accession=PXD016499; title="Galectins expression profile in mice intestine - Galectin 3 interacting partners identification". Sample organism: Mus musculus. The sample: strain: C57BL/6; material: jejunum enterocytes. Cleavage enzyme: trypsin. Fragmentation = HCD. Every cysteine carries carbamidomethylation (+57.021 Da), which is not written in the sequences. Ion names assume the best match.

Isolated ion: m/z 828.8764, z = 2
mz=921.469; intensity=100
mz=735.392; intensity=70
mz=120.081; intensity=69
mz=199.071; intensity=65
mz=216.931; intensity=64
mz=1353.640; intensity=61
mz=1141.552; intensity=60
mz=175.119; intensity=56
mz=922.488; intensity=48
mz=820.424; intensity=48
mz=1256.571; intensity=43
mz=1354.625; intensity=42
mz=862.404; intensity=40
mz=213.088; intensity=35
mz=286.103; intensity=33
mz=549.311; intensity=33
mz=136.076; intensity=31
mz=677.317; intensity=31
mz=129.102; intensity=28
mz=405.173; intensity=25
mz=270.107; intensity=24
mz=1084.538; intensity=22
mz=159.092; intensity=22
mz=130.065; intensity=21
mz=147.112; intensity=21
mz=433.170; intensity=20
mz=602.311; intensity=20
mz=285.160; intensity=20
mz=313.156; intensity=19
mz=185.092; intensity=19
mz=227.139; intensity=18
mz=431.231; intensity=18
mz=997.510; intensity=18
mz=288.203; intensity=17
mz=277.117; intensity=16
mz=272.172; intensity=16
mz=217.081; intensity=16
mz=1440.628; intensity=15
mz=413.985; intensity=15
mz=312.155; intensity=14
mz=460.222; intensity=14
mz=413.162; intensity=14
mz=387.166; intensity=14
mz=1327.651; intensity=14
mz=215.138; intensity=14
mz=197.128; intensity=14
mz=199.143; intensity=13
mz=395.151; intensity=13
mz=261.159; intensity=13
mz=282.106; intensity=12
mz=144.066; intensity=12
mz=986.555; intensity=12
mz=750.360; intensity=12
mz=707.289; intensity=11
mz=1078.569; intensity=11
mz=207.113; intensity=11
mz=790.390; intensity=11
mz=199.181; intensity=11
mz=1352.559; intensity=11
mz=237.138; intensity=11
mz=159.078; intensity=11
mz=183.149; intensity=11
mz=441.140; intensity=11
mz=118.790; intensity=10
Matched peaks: 175.119 -> y1; 288.203 -> y2; 549.311 -> y4; 735.392 -> y5; 921.469 -> y6; 1084.538 -> y7; 1141.552 -> y8; 1256.571 -> y9; 1353.640 -> y10; 677.317 -> y10(2+); 217.081 -> b2; 199.071 -> b2-H2O; 286.103 -> b3-H2O; 185.092 -> int SP; 213.088 -> int PD; 261.159 -> int FL; 270.107 -> int PDG; 433.170 -> int PDGY; 120.081 -> Imm-F; 136.076 -> Imm-Y; 159.092 -> Imm-W
Assignment: DTSPDGYWWNFLR [99%]
Modifications: none
Error: +0.8 ppm
Matched intensity: 51%
Taxon: Mus musculus